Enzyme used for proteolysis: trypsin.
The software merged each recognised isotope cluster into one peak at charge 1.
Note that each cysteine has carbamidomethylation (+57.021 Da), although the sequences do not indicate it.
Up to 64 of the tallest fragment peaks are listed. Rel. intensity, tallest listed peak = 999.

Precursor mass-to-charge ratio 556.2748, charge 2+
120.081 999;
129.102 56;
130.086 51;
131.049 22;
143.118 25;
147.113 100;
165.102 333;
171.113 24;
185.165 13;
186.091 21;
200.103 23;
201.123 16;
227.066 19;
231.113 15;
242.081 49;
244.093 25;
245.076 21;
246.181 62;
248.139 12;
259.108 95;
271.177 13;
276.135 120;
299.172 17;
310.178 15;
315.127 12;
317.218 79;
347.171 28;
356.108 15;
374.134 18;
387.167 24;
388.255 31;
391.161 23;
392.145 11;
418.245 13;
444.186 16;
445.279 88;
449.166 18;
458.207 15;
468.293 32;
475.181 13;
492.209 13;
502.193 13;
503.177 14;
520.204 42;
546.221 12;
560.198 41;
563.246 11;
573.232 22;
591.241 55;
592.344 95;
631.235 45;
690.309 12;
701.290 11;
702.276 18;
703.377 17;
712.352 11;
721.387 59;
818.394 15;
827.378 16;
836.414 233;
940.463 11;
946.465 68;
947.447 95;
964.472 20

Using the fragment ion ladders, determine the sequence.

The precursor appears at m/z 556.2748 with charge 2+; its neutral mass is 1110.535 Da.

y series read C-terminus first; origin at water plus a proton (19.018):
y1 147.113: +128.095 = K
y2 246.181: +99.068 = V
y3 317.218: +71.037 = A
y4 388.255: +71.037 = A
y5 445.279: +57.024 = G
y6 592.344: +147.065 = F
y7 721.387: +129.043 = E
y8 836.414: +115.027 = D
y9 964.472: +128.058 = Q
MH+ exceeds the last y ion by 147.07, corresponding to F

b series from the N-terminal end, starting value H+ (1.007):
b2 276.135: +275.128 = maybe F + Q, or K + M(+15.99); order not shown
b3 391.161: +115.026 = D
b4 520.204: +129.043 = E

FQDEFGAAVK, calculated mass 1110.535 Da, is the peptide that was matched.

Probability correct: 99%
Matched peaks: 120.08 [imm(F)], 129.10 [y1-H2O], 130.09 [y1-NH3], 143.12 [int(AV-CO)], 147.11 [y1], 171.11 [int(AV)], 200.10 [int(GAA)], 227.07 [int(DE-H2O)], 244.09 [int(QD)], 245.08 [int(DE)], 246.18 [y2], 248.14 [a2], 259.11 [b2-NH3], 276.14 [b2], 299.17 [int(GAAV)], 317.22 [y3], 347.17 [int(FGAA)], 374.13 [b3-NH3], 388.26 [y4], 391.16 [b3], 392.15 [int(DEF)], 445.28 [y5], 449.17 [int(DEFG)], 492.21 [a4], 502.19 [b4-H2O], 503.18 [b4-NH3], 520.20 [b4], 592.34 [y6], 703.38 [y7-H2O], 721.39 [y7], 836.41 [y8], 946.47 [y9-H2O], 947.45 [y9-NH3], 964.47 [y9]